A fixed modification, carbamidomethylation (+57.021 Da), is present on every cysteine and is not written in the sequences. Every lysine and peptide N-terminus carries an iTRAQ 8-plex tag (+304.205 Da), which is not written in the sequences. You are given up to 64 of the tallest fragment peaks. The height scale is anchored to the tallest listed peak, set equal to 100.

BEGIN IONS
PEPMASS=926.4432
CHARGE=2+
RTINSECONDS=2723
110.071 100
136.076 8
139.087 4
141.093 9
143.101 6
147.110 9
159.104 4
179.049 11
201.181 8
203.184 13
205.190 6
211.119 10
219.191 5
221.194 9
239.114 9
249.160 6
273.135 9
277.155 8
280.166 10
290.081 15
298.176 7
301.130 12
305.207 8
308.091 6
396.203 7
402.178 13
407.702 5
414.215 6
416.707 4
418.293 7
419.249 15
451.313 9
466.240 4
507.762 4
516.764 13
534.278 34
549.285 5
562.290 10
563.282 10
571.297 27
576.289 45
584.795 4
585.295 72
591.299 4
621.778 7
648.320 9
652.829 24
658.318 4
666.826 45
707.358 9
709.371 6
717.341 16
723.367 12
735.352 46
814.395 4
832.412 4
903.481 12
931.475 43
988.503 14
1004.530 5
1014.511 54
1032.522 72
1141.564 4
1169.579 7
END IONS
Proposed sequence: NDGGSPVTHYIVEC - 99%
Modified residues: only the fixed ones; Calculated monoisotopic mass: 1850.8776 Da; Cleavages seen: 13 of 13; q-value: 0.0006; Cleavage: one end was not made by the enzyme
Ion assignments: 110.071: imm. H, 136.076: imm. Y, 179.049: y1, 211.119: int(TH-CO), 239.114: int(TH), 249.160: int(YI-CO), 273.135: int(HY-CO), 277.155: int(YI), 280.166: int(PVT-H2O), 290.081: y2-H2O, 298.176: int(PVT), 301.130: int(HY), 308.091: y2, 402.178: int(THY), 414.215: int(HYI), 419.249: b1, 534.278: b2, 576.289: b9-H2O++, 585.295: b9++, 591.299: b3, 648.320: b4, 658.318: b10-NH3++, 666.826: b10++, 707.358: a5, 717.341: b5-H2O, 723.367: b11++, 735.352: b5, 814.395: b6-H2O, 832.412: b6, 903.481: a7, 931.475: b7, 1004.530: a8, 1014.511: b8-H2O, 1032.522: b8, 1169.579: b9

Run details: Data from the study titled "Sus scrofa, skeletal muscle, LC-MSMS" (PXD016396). The sample is from Sus scrofa domesticus. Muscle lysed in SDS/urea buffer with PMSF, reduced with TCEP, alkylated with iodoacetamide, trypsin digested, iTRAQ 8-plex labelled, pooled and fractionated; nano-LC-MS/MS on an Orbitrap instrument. Proteolysis: trypsin. Tandem mass spectra were obtained on Orbitrap Fusion by means of HCD fragmentation.